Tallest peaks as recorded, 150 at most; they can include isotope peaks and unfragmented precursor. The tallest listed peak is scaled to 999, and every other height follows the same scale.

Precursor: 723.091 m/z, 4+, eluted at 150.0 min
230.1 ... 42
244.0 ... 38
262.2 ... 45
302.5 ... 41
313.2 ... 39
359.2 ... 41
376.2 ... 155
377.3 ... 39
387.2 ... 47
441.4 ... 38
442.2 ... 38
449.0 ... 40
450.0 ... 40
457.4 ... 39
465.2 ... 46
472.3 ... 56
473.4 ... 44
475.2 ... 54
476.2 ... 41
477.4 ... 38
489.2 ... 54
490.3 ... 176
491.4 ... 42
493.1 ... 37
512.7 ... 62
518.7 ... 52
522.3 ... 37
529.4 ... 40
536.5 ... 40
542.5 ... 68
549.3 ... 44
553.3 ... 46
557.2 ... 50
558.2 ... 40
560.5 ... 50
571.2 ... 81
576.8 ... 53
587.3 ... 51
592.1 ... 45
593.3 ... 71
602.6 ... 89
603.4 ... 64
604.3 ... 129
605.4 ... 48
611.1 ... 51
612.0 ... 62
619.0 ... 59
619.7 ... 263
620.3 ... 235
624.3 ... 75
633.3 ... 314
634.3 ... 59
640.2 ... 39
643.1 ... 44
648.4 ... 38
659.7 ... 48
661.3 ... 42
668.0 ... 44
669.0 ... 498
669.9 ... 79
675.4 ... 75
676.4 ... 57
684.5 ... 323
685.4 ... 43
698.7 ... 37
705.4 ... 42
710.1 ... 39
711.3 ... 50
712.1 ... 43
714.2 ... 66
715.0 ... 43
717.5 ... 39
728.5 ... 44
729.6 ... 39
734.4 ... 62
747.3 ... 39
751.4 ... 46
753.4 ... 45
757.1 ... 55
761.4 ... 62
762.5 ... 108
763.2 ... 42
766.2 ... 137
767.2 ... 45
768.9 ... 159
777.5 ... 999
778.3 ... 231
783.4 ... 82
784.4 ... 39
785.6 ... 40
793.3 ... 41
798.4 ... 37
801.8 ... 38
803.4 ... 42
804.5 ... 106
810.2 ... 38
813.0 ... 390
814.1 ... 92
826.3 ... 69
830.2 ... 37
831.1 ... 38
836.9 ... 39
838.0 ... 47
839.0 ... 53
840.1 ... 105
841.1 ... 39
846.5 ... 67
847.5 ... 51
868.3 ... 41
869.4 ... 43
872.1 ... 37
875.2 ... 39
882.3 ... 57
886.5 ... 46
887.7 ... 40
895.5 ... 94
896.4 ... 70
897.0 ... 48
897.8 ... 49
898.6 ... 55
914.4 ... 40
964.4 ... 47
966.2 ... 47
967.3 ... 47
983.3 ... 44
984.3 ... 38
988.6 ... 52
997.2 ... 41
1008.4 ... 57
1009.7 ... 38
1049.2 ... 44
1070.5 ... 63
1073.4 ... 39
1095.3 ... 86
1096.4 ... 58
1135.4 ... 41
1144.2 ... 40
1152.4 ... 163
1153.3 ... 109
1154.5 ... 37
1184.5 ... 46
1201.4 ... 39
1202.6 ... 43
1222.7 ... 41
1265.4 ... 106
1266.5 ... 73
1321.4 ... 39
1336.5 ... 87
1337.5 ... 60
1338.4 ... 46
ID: SEQEEYEAEGIAWEPVQYFNNK[TMT6plex]
Confidence: very strong, 99%
PTMs: a TMT 6/10/11-plex tag on K22
Molecular formula: C127[13C]4H186N29[15N]O44
Monoisotopic mass: 2888.3344 Da
Share of listed intensity explained: 40%
From protein: Unconventional myosin-Ic (MYO1C, O00159)
Protein positions: 456-477
Protein's organism: Homo sapiens
Interpreted peaks: y1 = 376.2, y1 iso1 = 377.3, y2 = 490.3, y2 iso1 = 491.4, y7++ = 571.2, y3 = 604.3, y3 iso1 = 605.4, y8++ = 619.7, b11++ = 633.3, b12++ = 669.0, y9++ = 684.5, y4 = 751.4, b6 = 766.2, b6 iso1 = 767.2, y10++ = 777.5, y11++ = 813.0, y5 = 914.4, b8 = 966.2, b9 = 1095.3, b9 iso1 = 1096.4, b10 = 1152.4, b10 iso1 = 1153.3, b11 = 1265.4, b11 iso1 = 1266.5, b12 = 1336.5, b12 iso1 = 1337.5

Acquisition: In terms of species, the sample is from Homo sapiens. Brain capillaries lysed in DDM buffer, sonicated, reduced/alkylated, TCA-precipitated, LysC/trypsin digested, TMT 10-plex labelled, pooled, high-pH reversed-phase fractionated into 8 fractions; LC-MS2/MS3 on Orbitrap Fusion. Proteins were digested with trypsin. Precursors were fragmented using CID; instrument: Orbitrap Fusion. MS2 resolution: low (0.5 m/z tolerance).